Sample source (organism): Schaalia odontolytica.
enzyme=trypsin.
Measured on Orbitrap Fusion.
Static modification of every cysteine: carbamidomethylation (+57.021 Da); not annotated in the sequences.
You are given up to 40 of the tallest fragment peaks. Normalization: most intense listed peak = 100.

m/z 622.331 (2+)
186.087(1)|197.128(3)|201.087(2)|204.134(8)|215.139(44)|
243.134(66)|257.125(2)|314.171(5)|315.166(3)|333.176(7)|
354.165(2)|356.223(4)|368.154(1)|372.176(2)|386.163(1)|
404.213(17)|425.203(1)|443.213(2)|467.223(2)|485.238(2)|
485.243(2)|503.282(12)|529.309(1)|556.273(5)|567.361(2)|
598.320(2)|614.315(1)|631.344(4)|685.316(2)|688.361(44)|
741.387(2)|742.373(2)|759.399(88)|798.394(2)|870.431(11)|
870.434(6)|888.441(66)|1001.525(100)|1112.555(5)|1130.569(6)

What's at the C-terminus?
The residue is lysine (K).

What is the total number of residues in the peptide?
Peptide length = 12 residues.

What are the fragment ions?
186.087 is GQ internal, 201.087 is EA internal, 204.134 is y2, 215.139 is a2, 243.134 is b2, 257.125 is AGQ internal, 314.171 is IEA internal, 315.166 is y3-H2O, 333.176 is y3, 354.165 is EIE-H2O internal, 372.176 is EIE internal, 386.163 is EAGQ internal, 404.213 is y4, 443.213 is EIEA internal, 503.282 is y5, 614.315 is y6-NH3, 631.344 is y6, 688.361 is y7, 742.373 is y8-NH3, 759.399 is y8, 870.431 is y9-H2O, 888.441 is y9, 1001.525 is y10, 1112.555 is y11-H2O, 1130.569 is y11

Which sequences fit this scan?
LEIEAGQVAEGK
How sure: 99%